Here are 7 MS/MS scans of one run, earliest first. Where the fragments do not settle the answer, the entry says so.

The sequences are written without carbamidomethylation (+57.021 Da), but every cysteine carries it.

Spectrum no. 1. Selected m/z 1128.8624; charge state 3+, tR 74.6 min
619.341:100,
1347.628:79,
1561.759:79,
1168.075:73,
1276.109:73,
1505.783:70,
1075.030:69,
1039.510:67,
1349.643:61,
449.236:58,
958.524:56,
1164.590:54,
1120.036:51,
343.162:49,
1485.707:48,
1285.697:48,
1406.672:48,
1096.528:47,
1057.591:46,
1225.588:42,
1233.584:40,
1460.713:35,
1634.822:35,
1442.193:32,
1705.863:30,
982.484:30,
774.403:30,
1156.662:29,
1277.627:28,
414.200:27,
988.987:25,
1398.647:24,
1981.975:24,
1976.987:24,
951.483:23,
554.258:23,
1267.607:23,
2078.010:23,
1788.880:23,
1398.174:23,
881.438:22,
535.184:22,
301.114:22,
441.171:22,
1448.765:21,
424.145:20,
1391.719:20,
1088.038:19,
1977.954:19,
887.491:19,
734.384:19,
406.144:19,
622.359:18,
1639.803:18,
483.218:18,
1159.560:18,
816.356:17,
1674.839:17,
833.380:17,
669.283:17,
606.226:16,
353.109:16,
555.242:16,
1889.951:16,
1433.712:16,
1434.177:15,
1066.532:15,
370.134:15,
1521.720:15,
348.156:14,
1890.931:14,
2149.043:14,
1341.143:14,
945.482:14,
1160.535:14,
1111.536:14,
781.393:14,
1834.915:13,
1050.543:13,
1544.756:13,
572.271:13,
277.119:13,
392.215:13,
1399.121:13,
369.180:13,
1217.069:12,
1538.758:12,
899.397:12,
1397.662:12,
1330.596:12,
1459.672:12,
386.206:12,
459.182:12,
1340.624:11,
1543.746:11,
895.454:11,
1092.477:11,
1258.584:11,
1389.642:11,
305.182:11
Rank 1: IDNASANFTDWATSTNITINHNTFDGIGSSAK as its M+1 isotope
Assignment confidence: very high, 99%
Lower-ranked matches: none close
Peak identities:
619.341	y7
1347.628	y13
1561.759	y15
1168.075	y22++
1276.109	y24++
1075.030	y21++
1039.510	y20++
1349.643	y25++
449.236	y5
343.162	b3
1485.707	y28++
1406.672	y26++
1096.528	y11
1225.588	y23++
1233.584	y12
1460.713	y14
1442.193	y27++
982.484	y10
414.200	b4
988.987	y19++
1976.987	y19
554.258	b6-H2O
1267.607	y24-NH3++
2078.010	y20
1788.880	y17
1398.174	y26-H2O++ isotope
881.438	y9
301.114	internal-DNA
483.218	b5-H2O
1159.560	y22-NH3++
816.356	b8-NH3
1674.839	y16
833.380	b8
669.283	b7-NH3
555.242	b6-NH3
1889.951	y18
1066.532	y21-NH3++
2149.043	y21
1341.143	y25-NH3++
945.482	y18++
781.393	y15++
1544.756	y15-NH3
572.271	b6
392.215	y4
1217.069	y23-NH3++
1397.662	y26-H2O++
1330.596	y13-NH3
1459.672	b27-NH3++
386.206	a4
1340.624	y25-H2O++
1543.746	y15-H2O
305.182	y3

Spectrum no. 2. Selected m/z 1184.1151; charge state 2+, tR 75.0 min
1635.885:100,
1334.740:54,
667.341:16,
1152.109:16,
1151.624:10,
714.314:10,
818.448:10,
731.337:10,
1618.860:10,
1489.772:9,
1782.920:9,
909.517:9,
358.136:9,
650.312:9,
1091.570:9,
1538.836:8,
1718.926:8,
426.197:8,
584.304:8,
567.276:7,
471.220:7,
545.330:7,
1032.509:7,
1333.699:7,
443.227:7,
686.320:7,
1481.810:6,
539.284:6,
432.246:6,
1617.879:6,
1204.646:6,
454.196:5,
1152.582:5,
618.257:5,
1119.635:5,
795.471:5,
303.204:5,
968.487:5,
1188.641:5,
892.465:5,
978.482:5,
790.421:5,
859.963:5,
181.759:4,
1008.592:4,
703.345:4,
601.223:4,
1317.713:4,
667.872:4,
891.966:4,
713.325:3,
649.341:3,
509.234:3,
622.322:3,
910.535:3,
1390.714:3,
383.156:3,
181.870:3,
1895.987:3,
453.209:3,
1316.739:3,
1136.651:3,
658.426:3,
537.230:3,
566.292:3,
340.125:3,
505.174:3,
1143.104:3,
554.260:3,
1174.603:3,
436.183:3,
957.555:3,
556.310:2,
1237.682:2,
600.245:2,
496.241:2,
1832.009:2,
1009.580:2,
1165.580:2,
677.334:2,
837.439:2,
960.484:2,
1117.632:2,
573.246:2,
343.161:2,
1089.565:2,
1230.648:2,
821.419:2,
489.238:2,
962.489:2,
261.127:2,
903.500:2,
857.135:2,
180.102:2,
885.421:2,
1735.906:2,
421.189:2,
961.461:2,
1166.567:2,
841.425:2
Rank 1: AGNDLLM[Oxidation]PGFPTQVNHIIEGVK as its M+1 isotope
Assignment confidence: very high, 99%
Lower-ranked matches: none close
Peak identities:
1635.885	y15
1334.740	y12
667.341	b7-CH4SO
714.314	b7-NH3
818.448	y15++
731.337	b7
1618.860	y15-NH3
1782.920	y16
909.517	y8
358.136	b4
1538.836	y14
1718.926	y16-CH4SO
584.304	b6
567.276	b6-NH3
471.220	b5
545.330	y5
1032.509	b19++
443.227	a5
1481.810	y13
432.246	y4
1617.879	y15-H2O
454.196	b5-NH3
795.471	y7
303.204	y3
968.487	b10-CH4SO
892.465	y16++ isotope
859.963	y16-CH4SO++
1008.592	y9
703.345	a7
1317.713	y12-NH3
667.872	y12++
891.966	y16++
713.325	b7-H2O
1895.987	y17
453.209	b5-H2O
1316.739	y12-H2O
1136.651	y10
566.292	b6-H2O
340.125	b4-H2O
1174.603	p-H2O++
556.310	a6
1237.682	y11
1832.009	y17-CH4SO
677.334	internal-PTQVNH
343.161	internal-NDL
821.419	b9-CH4SO
489.238	internal-DLLM[Oxidation]
261.127	internal-LM[Oxidation]
885.421	b9

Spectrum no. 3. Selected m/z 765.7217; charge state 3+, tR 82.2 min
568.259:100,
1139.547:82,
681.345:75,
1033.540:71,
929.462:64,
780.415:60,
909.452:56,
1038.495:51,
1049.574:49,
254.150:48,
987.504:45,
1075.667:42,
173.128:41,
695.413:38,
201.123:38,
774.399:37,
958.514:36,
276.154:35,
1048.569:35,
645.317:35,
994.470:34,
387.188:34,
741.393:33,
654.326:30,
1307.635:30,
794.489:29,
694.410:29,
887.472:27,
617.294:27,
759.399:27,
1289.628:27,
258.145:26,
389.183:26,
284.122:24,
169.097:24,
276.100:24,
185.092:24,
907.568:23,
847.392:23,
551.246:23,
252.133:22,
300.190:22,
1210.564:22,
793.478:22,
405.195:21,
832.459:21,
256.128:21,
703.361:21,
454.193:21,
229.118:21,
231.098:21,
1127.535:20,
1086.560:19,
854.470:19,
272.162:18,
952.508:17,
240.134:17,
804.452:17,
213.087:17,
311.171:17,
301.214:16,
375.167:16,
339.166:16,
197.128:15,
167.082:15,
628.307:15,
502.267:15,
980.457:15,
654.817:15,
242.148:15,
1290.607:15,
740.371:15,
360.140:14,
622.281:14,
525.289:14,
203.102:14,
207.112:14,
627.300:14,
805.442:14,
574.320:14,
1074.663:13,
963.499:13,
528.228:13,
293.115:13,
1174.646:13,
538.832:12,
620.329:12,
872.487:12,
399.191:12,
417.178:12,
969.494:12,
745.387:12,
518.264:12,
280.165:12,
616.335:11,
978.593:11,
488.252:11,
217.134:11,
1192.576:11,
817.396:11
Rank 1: GTIVM[Oxidation]QLLDPATEEVIYEEK as its M+1 isotope
Assignment confidence: very high, 99%
Lower-ranked matches: none close
Peak identities:
568.259	y4
1139.547	y9
681.345	y5
780.415	y6
909.452	y7
1038.495	y8
254.150	b3-H2O
987.504	b9
276.154	y2
645.317	y11-H2O++
387.188	y3-H2O
741.393	b7-H2O
654.326	y11++
1307.635	y11
759.399	b7
1289.628	y11-H2O
258.145	y2-H2O
389.183	internal-M[Oxidation]QL
284.122	internal-DPA
1210.564	y10
405.195	y3
854.470	b8-H2O
272.162	b3
375.167	internal-VM[Oxidation]Q
628.307	b6-H2O
502.267	internal-M[Oxidation]QLL
1290.607	y11-NH3
360.140	internal-TEE
203.102	y3++
627.300	internal-PATEEV
528.228	internal-PATEE
872.487	b8
969.494	b9-H2O
518.264	b5
488.252	internal-IVM[Oxidation]Q
1192.576	y10-H2O

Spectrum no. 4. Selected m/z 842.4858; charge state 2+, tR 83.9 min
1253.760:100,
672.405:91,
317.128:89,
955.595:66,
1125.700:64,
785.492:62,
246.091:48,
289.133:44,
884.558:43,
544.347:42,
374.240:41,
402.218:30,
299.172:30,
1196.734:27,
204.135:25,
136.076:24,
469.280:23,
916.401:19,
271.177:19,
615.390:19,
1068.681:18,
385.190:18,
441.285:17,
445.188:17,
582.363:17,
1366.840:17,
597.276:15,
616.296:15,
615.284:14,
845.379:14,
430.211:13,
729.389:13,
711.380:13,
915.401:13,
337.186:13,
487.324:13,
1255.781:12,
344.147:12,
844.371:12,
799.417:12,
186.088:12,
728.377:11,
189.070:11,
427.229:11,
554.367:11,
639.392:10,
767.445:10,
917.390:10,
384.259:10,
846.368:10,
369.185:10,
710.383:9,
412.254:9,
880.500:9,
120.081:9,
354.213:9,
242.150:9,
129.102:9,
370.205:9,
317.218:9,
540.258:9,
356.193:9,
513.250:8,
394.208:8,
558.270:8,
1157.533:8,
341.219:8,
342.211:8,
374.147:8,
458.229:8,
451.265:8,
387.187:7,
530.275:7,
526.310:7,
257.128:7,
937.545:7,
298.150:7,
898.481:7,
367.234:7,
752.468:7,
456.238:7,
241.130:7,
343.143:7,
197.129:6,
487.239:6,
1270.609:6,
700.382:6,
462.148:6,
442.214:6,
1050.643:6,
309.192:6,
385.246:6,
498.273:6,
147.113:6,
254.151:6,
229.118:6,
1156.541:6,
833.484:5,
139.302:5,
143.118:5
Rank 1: MGGAIGAGLAVIGAGIGIGK as its M+1 isotope
Assignment confidence: very high, 99%
Lower-ranked matches: none close
Peak identities:
1253.760	y15
672.405	y8
317.128	b4
955.595	y11
1125.700	y13
785.492	y9
246.091	b3
289.133	a4
884.558	y10
544.347	y6
374.240	y4
402.218	a5
299.172	internal-GGAI
1196.734	y14
204.135	y2
615.390	y7
1068.681	y12
1366.840	y16
597.276	b8-H2O
430.211	b5
487.324	y5
799.417	b10
186.088	internal-GGA
728.377	b9
189.070	b2
242.150	internal-GAI
129.102	y1-H2O
317.218	y3
540.258	b7-H2O
558.270	b7
341.219	internal-GLAV
530.275	a7
898.481	b11
487.239	b6
700.382	a9
147.113	y1

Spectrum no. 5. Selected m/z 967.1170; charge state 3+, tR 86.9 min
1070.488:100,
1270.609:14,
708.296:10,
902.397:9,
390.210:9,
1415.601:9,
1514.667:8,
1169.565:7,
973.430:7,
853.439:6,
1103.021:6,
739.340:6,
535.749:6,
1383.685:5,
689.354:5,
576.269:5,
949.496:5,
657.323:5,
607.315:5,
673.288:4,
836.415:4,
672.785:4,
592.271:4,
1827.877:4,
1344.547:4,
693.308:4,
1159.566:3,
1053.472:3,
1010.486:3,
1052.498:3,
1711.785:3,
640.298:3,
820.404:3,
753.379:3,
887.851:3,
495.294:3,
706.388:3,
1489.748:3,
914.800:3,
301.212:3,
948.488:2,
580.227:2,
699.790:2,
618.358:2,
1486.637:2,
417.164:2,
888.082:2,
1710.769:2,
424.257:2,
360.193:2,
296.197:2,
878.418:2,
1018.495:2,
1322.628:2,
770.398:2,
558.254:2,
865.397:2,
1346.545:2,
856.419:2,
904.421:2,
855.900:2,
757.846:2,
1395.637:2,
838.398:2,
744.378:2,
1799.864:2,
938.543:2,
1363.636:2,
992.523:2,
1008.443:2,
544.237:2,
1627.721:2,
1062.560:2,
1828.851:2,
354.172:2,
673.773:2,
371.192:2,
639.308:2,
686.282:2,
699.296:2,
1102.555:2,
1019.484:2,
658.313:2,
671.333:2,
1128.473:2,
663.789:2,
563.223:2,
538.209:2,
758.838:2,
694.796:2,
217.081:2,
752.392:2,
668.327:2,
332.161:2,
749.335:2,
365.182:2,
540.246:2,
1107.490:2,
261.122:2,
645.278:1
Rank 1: RFPFFRQSDAMMCGITCLQMICK as its M+2 isotope
Assignment confidence: very low, 30%
Lower-ranked matches: none close
Peak identities:
1514.667	y12
973.430	b16++
1383.685	b11
1053.472	y8
757.846	b12++
1627.721	y13-H2O
749.335	b12-NH3++

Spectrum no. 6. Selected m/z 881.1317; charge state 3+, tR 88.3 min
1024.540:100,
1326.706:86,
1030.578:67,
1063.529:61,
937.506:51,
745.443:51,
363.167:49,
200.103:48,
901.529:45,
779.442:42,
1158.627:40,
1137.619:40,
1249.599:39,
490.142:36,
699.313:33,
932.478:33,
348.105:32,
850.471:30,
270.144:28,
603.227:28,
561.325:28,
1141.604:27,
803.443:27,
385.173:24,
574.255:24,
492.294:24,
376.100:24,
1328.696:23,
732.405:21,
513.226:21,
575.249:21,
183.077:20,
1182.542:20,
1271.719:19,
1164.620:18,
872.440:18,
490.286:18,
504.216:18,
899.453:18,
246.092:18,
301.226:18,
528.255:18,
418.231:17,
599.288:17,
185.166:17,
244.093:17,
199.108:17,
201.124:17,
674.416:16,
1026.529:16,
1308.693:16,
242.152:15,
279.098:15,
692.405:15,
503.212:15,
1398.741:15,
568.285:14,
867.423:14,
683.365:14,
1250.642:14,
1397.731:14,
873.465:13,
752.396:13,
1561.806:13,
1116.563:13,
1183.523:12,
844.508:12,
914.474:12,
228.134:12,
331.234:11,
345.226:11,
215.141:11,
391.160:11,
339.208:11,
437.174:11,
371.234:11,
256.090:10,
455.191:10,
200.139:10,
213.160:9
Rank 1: LVEAGNVSFPSNSSLISSASSLFGLR as its M+2 isotope
Assignment confidence: high, 90%
Lower-ranked matches: none close
Peak identities:
1024.540	y10
937.506	y9
779.442	y7
1137.619	y11
850.471	y8
492.294	y4
899.453	b9-H2O
185.166	a2
692.405	y6
683.365	b7
752.396	b8-H2O
345.226	y3
213.160	b2

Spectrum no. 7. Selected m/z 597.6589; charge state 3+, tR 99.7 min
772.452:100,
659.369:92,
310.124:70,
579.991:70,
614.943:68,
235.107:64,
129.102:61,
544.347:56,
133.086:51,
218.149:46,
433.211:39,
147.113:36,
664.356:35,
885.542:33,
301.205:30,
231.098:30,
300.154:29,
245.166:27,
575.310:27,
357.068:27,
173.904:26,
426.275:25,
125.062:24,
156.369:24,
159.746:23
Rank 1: DFIGLTEEILDAAIAAK as its M+1 isotope
Assignment confidence: high, 90%
Lower-ranked matches: none close
Peak identities:
772.452	y8
659.369	y7
235.107	a2
129.102	y1-H2O
544.347	y6
218.149	y2
433.211	b4
147.113	y1
885.542	y9
231.098	internal-TE
300.154	internal-LDA

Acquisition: Species of origin: Segatella baroniae B14. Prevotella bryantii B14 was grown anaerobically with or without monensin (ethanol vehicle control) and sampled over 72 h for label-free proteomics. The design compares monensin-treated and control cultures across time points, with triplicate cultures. Conditions of this sample: strain: B14; material: cells; medium: M2-B. Proteolytic enzyme: trypsin. Data were collected with HCD fragmentation on Q Exactive HF.